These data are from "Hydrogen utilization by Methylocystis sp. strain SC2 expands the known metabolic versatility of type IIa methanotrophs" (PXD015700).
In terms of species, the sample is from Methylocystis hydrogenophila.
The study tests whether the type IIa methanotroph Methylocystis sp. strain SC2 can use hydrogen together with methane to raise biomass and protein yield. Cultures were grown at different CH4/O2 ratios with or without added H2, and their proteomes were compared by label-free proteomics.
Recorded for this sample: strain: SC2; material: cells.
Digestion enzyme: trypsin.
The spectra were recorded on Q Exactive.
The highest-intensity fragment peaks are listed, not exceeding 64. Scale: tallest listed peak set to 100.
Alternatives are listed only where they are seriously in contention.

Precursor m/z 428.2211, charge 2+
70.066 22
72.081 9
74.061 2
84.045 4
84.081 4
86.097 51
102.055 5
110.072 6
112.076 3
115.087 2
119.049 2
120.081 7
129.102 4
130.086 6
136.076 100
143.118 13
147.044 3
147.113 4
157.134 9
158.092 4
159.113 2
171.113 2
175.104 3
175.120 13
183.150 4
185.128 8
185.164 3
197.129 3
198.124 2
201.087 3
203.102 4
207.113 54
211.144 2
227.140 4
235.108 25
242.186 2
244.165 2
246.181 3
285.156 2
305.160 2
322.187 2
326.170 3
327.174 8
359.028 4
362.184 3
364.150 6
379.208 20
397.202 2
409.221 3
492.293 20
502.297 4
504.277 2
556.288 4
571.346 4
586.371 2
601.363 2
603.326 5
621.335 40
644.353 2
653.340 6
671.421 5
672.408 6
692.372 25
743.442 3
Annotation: y1 +R 175.120, y2 +F 322.187, y3 +G 379.208, y4 +L 492.293, y5 +E 621.335, y6 +A 692.372, b2 +YA 235.108, b3 +E 364.150, y1-NH3 158.092, y2-NH3 305.160, y3-NH3 362.184, y5-H2O 603.326, a2 207.113, internal-LG-CO 143.118, internal-LG 171.113, internal-AE 201.087, imm E-H2O 84.045, imm L/I 86.097, imm E 102.055, imm F 120.081, imm Y 136.076
Assignment: YAELGFR
Est. probability: 0.99
Elemental formula: C40H58N10O11
Precursor mass error: -1.2 ppm
Matched intensity: 69%
Bonds covered: 6 of 6
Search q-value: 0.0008
Residues the ladder does not order: none